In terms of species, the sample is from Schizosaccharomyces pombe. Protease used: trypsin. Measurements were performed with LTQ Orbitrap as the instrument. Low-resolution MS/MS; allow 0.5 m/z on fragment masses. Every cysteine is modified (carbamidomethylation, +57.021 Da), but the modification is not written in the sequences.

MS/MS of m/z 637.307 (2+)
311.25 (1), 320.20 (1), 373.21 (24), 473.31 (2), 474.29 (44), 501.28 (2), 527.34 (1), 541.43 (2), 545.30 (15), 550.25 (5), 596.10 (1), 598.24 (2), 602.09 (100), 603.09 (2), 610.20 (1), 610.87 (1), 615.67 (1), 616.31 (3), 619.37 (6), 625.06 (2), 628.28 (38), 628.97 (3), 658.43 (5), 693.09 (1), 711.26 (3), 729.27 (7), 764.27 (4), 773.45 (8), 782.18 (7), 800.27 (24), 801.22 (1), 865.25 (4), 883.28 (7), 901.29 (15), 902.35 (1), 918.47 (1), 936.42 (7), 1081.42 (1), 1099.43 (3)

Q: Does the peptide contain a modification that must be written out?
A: No modifications to list.

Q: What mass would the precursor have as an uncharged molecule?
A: With 1.00728 as the proton mass, (m/z − 1.00728) × 2 = 1272.599 Da.

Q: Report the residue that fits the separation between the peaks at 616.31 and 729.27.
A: The gap comes to 112.96. The residue that fits is leucine or isoleucine (L/I), residue mass 113.08.

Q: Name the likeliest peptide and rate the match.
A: SSYYDLATPTR, 99%

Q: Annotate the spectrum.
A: 373.21: y3, 474.29: y4, 501.28: b4, 545.30: y5, 550.25: y9²⁺, 616.31: b5, 628.28: precursor-H2O²⁺, 658.43: y6, 711.26: b6-H2O, 729.27: b6, 773.45: y7, 782.18: b7-H2O, 800.27: b7, 801.22: b7 M+1, 883.28: b8-H2O, 901.29: b8, 902.35: b8 M+1, 936.42: y8

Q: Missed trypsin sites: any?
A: Missed cleavages: none.